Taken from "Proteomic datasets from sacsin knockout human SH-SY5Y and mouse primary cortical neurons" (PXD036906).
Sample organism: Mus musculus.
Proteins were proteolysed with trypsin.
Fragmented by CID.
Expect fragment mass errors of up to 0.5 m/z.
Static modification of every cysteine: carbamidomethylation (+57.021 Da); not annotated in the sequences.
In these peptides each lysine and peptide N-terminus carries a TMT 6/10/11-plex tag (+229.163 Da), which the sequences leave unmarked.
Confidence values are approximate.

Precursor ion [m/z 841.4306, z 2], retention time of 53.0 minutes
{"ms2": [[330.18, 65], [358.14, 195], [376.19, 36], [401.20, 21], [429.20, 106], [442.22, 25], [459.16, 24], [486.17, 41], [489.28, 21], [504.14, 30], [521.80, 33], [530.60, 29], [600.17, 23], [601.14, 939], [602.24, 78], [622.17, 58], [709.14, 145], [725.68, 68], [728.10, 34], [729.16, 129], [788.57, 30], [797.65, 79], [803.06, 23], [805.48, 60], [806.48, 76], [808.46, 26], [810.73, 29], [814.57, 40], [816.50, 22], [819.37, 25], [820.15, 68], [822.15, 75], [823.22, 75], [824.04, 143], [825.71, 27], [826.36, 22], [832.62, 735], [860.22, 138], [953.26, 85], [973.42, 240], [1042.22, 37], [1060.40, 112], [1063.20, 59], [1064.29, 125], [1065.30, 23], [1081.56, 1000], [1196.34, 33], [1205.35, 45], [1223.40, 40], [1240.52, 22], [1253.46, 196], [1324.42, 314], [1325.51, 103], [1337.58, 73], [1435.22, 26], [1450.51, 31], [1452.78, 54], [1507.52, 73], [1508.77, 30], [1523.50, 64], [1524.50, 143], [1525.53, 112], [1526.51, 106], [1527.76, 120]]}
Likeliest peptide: QAGDQMLSYNLGR
Confidence in the match: 0.99
Runners-up: none in contention
Modifications: only the fixed ones
Calculated mass: 1680.8456 Da
Precursor error: +0.6 ppm
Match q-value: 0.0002
From protein: E3 ubiquitin-protein ligase HECW2 (Hecw2, Q6I6G8)
Location: 292-304
Organism: Mus musculus
Order not shown by the fragments: none
Identified fragments: a(1) at 330.18, b(1) at 358.14, a(2) at 401.20, b(2) at 429.20, y(4)-NH3 at 442.22, y(4) at 459.16, b(3) at 486.17, b(4) at 601.14, b(4) isotope at 602.24, y(5) at 622.17, y(6) at 709.14, b(5) at 729.16, y(7) at 822.15, parent-H2O²⁺ at 832.62, b(6) at 860.22, y(8) at 953.26, b(7) at 973.42, b(8)-H2O at 1042.22, b(8) at 1060.40, y(9)-NH3 at 1064.29, y(9)-NH3 isotope at 1065.30, y(9) at 1081.56, y(10) at 1196.34, b(9)-H2O at 1205.35, b(9) at 1223.40, y(11) at 1253.46, y(12) at 1324.42, y(12) isotope at 1325.51, b(10) at 1337.58, b(11) at 1450.51, b(12) at 1507.52